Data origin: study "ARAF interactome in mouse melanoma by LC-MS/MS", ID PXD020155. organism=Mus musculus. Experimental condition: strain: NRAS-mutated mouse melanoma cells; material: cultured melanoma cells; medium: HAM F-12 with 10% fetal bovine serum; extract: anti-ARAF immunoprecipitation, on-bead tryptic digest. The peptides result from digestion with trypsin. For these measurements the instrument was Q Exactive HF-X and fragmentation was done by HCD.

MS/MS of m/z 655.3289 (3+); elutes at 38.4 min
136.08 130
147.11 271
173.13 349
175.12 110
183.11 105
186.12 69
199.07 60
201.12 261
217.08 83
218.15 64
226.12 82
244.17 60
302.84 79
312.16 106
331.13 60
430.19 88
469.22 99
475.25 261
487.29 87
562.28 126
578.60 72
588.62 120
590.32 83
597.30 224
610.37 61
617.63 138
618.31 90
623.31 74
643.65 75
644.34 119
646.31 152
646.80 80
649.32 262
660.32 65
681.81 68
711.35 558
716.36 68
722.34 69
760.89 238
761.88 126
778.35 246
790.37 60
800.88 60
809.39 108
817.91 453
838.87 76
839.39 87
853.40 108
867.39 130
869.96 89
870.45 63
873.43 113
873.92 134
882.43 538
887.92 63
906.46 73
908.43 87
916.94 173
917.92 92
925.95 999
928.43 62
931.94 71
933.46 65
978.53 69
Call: LSENVIDRMKESSPSGSK
Confidence: secure
Mods: none; Formula: C80H138N24O31S; Monoisotopic mass: 1962.9681 Da; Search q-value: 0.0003; From protein: MICOS complex subunit Mic19 (Chchd3, Q9CRB9); Location: 28-45; Order taken from the database: I6-D7, R8-M9, P14-S17
Peaks accounted for:
ion	m/z
y1	147.11
a2	173.13
b2-H2O	183.11
int. SE-H2O	199.07
b2	201.12
int. SE	217.08
b3-H2O	312.16
int. SEN	331.13
int. SENV	430.19
y5	475.25
y6	562.28
y16(3+)	588.62
y11(2+)	597.30
y17(3+)	617.63
y12-NH3(2+)	646.31
y7	649.32
y13(2+)	711.35
y14(2+)	760.89
y8	778.35
y15-NH3(2+)	809.39
y15(2+)	817.91
y16-H2O(2+)	873.43
y16-NH3(2+)	873.92
y16(2+)	882.43
y9	906.46
y17-H2O(2+)	916.94
y17(2+)	925.95